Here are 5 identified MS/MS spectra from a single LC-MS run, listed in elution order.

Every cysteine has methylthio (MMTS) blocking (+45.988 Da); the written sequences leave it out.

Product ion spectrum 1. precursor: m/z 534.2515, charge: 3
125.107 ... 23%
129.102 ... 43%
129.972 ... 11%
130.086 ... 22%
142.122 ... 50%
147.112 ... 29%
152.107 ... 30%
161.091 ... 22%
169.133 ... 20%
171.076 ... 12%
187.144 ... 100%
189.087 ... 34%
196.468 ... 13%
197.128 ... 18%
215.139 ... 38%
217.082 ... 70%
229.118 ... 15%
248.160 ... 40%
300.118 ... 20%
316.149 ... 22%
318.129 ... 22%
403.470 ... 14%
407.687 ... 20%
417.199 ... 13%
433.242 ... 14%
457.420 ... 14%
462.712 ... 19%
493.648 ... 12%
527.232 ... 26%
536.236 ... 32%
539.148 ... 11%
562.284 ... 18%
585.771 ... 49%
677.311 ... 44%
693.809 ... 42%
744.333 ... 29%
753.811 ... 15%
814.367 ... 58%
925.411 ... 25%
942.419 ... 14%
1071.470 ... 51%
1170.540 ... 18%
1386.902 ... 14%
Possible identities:
1. LTSEVEQHDEGQTK (prob. 0.99)
PTMs: none | Backbone bonds with an ion: 11 of 13 | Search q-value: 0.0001 | Neutral mass: 1599.733 Da | Order not shown by the fragments: S3-E4, G11-Q12
Fragment ions: 129.102 [y1-H2O+] | 130.086 [y1-NH3+] | 147.112 [y1+] | 161.091 [int TS-CO] | 171.076 [int TS-H2O] | 187.144 [a2+] | 189.087 [int TS] | 197.128 [b2-H2O+] | 215.139 [b2+] | 217.082 [int SE] | 229.118 [int EV] | 248.160 [y2+] | 300.118 [int TSE-H2O] | 316.149 [int SEV] | 318.129 [int TSE] | 407.687 [y7++] | 417.199 [int TSEV] | 433.242 [y4+] | 462.712 [y8-H2O++] | 527.232 [y9-H2O++] | 536.236 [y9++] | 562.284 [y5+] | 585.771 [y10++] | 677.311 [y6+] | 693.809 [y12++] | 744.333 [y13++] | 814.367 [y7+] | 942.419 [y8+] | 1071.470 [y9+] | 1170.540 [y10+]

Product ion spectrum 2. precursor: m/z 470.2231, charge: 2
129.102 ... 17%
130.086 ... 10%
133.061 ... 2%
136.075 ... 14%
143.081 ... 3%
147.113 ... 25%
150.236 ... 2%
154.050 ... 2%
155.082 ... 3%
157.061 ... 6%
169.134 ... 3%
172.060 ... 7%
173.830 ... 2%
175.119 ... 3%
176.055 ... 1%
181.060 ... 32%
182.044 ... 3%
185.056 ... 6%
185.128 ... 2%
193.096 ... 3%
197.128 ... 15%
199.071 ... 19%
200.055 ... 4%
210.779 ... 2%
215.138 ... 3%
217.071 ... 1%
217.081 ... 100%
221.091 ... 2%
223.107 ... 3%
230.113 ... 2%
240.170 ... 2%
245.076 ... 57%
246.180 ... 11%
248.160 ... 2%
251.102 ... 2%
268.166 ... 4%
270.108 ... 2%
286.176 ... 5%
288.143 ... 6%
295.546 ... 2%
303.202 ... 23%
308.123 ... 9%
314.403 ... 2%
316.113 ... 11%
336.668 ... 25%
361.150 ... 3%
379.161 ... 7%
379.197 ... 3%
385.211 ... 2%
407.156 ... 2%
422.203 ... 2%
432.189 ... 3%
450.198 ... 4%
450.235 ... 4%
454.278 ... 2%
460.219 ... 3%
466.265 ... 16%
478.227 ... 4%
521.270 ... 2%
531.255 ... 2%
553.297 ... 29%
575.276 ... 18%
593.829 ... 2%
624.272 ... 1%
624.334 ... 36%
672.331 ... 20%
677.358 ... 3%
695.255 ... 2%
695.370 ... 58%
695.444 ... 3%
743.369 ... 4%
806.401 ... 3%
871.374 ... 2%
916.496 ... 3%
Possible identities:
1. DEAASYGVK (prob. 0.99)
PTMs: none | Backbone bonds with an ion: 7 of 8 | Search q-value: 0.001 | Neutral mass: 938.432 Da | Order not shown by the fragments: D1-E2
Fragment ions: 129.102 [y1-H2O+] | 130.086 [y1-NH3+] | 136.075 [immonium Y] | 143.081 [int AA] | 147.113 [y1+] | 193.096 [int YG-CO] | 217.081 [a2+] | 221.091 [int YG] | 223.107 [int SY-CO] | 230.113 [int AAS] | 245.076 [b2+] | 246.180 [y2+] | 251.102 [int SY] | 286.176 [y3-NH3+] | 303.202 [y3+] | 308.123 [int SYG] | 316.113 [b3+] | 379.161 [int ASYG] | 466.265 [y4+] | 553.297 [y5+] | 624.334 [y6+] | 677.358 [y7-H2O+] | 695.370 [y7+] | 806.401 [y8-H2O+]

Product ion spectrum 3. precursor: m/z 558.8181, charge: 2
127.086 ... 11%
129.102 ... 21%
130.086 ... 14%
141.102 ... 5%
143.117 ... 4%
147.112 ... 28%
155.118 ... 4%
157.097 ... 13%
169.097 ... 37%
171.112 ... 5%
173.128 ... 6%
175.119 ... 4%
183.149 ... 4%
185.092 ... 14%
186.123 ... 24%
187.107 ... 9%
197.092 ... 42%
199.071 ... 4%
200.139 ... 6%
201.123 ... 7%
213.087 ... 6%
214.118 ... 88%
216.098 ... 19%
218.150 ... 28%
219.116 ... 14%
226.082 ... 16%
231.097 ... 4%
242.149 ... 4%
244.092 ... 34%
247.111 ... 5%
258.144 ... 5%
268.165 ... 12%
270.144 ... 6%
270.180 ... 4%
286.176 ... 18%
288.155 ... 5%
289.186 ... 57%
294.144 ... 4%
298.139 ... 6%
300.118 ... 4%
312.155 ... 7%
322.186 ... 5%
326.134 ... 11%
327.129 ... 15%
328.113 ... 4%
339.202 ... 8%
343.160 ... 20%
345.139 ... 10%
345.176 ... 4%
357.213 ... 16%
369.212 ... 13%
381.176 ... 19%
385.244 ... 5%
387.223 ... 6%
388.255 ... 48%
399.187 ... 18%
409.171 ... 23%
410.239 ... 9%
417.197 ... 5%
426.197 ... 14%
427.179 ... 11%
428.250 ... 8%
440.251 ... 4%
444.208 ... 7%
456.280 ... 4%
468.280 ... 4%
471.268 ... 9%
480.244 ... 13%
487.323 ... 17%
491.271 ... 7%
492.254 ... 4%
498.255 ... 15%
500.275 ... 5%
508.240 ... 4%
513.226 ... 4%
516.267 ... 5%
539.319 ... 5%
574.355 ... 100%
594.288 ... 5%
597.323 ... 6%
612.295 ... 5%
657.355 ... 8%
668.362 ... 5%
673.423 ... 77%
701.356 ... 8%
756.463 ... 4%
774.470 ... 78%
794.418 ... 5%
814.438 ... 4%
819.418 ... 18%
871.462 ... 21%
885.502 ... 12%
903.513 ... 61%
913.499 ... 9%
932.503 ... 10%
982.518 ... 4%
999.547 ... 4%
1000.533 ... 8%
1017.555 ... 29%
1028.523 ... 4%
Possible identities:
1. VNETVSVVAAK (prob. 0.99)
PTMs: none | Backbone bonds with an ion: 10 of 10 | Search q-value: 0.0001 | Neutral mass: 1115.622 Da | Order not shown by the fragments: none
Fragment ions: 129.102 [y1-H2O+] | 130.086 [y1-NH3+] | 143.117 [int VA-CO] | 147.112 [y1+] | 169.097 [int VS-H2O] | 171.112 [int VA] | 186.123 [a2+] | 187.107 [int VS] | 197.092 [b2-NH3+] | 200.139 [y2-H2O+] | 201.123 [y2-NH3+] | 213.087 [int ET-H2O] | 214.118 [b2+] | 216.098 [int NE-CO] | 218.150 [y2+] | 226.082 [int NE-H2O] | 231.097 [int ET] | 242.149 [int VAA] | 244.092 [int NE] | 268.165 [int VSV-H2O] | 270.144 [int TVS-H2O] | 270.180 [int VVA] | 286.176 [int VSV] | 288.155 [int TVS] | 289.186 [y3+] | 326.134 [b3-NH3+] | 327.129 [int NET-H2O] | 343.160 [b3+] | 345.139 [int NET] | 357.213 [int SVVA] | 385.244 [int VSVV] | 387.223 [int TVSV] | 388.255 [y4+] | 417.197 [int ETVS] | 426.197 [b4-H2O+] | 427.179 [b4-NH3+] | 444.208 [b4+] | 487.323 [y5+] | 500.275 [y10-H2O++] | 574.355 [y6+] | 612.295 [b6-H2O+] | 673.423 [y7+] | 756.463 [y8-H2O+] | 774.470 [y8+] | 885.502 [y9-H2O+] | 903.513 [y9+] | 999.547 [y10-H2O+] | 1000.533 [y10-NH3+] | 1017.555 [y10+]

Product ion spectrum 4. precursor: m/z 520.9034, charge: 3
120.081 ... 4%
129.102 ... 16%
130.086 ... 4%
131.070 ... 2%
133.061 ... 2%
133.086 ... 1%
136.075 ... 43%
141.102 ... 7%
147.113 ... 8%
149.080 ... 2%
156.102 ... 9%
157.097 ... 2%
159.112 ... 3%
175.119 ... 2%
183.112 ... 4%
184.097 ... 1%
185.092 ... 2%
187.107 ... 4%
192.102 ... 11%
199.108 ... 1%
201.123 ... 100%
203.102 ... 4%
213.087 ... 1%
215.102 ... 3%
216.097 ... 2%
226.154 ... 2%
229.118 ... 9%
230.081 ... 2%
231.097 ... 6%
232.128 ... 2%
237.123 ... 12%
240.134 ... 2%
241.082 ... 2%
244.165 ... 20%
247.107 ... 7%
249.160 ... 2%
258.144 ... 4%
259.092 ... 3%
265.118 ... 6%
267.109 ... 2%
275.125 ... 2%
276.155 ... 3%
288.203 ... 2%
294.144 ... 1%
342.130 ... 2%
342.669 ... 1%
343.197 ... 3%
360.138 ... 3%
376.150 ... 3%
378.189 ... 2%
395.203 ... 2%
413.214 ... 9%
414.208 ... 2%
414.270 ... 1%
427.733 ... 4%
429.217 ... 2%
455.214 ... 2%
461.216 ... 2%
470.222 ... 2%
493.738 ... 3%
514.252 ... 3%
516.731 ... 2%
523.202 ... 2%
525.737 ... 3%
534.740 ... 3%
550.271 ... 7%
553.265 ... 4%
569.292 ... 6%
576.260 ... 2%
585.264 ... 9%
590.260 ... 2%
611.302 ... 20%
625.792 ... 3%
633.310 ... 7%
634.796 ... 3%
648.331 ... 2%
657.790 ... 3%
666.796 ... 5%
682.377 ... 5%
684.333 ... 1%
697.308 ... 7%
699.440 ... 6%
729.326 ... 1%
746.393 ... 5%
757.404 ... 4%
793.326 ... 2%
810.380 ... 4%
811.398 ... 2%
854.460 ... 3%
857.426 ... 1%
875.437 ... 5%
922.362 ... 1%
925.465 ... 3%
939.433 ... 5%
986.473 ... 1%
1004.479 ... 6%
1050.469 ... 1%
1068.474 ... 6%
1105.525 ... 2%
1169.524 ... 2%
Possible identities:
1. DIYTEEIM(ox)HHEK (prob. 0.99)
PTMs: oxidation on M8 | Backbone bonds with an ion: 9 of 11 | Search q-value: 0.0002 | Neutral mass: 1559.688 Da | Order not shown by the fragments: D1-I2, E6-I7
Fragment ions: 129.102 [y1-H2O+] | 130.086 [y1-NH3+] | 136.075 [immonium Y] | 147.113 [y1+] | 201.123 [a2+] | 203.102 [int TE-CO] | 213.087 [int TE-H2O] | 229.118 [b2+] | 231.097 [int TE] | 237.123 [int YT-CO] | 241.082 [int EE-H2O] | 247.107 [int YT-H2O] | 258.144 [y2-H2O+] | 259.092 [int EE] | 265.118 [int YT] | 267.109 [int HE] | 275.125 [int HH] | 276.155 [y2+] | 342.130 [int TEE-H2O] | 360.138 [int TEE] | 395.203 [y3-H2O+] | 413.214 [y3+] | 461.216 [y7-H2O++] | 470.222 [y7++] | 523.202 [int YTEE] | 525.737 [y8-H2O++] | 534.740 [y8++] | 550.271 [y4+] | 553.265 [y9-CH4SO++] | 576.260 [y9-H2O++] | 585.264 [y9++] | 633.310 [y5-CH4SO+] | 634.796 [y10-CH4SO++] | 657.790 [y10-H2O++] | 666.796 [y10++] | 697.308 [y5+] | 746.393 [y6-CH4SO+] | 875.437 [y7-CH4SO+] | 939.433 [y7+] | 1004.479 [y8-CH4SO+] | 1050.469 [y8-H2O+] | 1068.474 [y8+] | 1105.525 [y9-CH4SO+] | 1169.524 [y9+]

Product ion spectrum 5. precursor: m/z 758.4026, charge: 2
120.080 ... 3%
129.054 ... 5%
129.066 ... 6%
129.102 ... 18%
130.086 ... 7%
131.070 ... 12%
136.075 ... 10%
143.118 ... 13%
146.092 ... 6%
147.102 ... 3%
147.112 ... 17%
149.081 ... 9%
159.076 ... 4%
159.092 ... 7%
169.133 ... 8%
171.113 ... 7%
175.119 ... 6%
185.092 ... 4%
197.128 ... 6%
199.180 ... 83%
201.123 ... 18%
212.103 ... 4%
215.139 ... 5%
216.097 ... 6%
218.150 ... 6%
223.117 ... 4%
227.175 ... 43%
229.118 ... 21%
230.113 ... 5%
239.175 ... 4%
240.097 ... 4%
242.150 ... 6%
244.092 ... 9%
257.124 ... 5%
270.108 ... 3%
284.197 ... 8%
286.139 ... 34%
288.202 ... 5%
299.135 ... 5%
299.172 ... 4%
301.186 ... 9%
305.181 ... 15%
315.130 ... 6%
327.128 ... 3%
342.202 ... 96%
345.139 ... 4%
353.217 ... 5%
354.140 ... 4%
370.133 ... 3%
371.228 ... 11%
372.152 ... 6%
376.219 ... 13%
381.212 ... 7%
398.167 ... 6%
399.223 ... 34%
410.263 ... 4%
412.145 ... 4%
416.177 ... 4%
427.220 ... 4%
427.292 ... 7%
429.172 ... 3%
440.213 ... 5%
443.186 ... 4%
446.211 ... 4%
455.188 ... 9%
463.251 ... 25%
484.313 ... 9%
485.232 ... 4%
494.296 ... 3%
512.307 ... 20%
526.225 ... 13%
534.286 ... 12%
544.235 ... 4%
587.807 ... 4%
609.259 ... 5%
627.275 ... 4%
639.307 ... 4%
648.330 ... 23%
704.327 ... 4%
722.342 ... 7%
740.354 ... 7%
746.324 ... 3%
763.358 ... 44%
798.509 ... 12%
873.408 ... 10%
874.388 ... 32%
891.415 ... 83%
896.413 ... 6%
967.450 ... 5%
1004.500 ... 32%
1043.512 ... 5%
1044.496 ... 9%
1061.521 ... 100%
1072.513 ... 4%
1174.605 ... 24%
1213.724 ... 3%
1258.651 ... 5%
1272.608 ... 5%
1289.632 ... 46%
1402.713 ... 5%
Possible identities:
1. ILDLGIQDNASASAK (prob. 0.99)
PTMs: none | Backbone bonds with an ion: 14 of 14 | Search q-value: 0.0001 | Neutral mass: 1514.791 Da | Order not shown by the fragments: none
Fragment ions: 129.102 [y1-H2O+] | 130.086 [y1-NH3+] | 143.118 [int LG-CO] | 147.112 [y1+] | 159.076 [int AS] | 171.113 [int LG] | 199.180 [a2+] | 201.123 [y2-NH3+] | 212.103 [int ASA-H2O] | 216.097 [int QD-CO] | 218.150 [y2+] | 227.175 [b2+] | 229.118 [int LD] | 230.113 [int ASA] | 242.150 [int IQ] | 244.092 [int QD] | 284.197 [int LGI] | 286.139 [int DLG] | 299.172 [int GIQ] | 305.181 [y3+] | 342.202 [b3+] | 376.219 [y4+] | 399.223 [int LDLG] | 429.172 [int QDNA] | 446.211 [y9++] | 463.251 [y5+] | 484.313 [a5+] | 494.296 [b5-H2O+] | 512.307 [b5+] | 534.286 [y6+] | 587.807 [y12++] | 648.330 [y7+] | 746.324 [y8-NH3+] | 763.358 [y8+] | 873.408 [y9-H2O+] | 874.388 [y9-NH3+] | 891.415 [y9+] | 1004.500 [y10+] | 1043.512 [y11-H2O+] | 1044.496 [y11-NH3+] | 1061.521 [y11+] | 1174.605 [y12+] | 1272.608 [y13-NH3+] | 1289.632 [y13+] | 1402.713 [y14+]

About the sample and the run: Taxon: Marchantia polymorpha. The digesting enzyme was trypsin. The mass spectrometer used was Orbitrap Exploris 480, with HCD as the fragmentation method.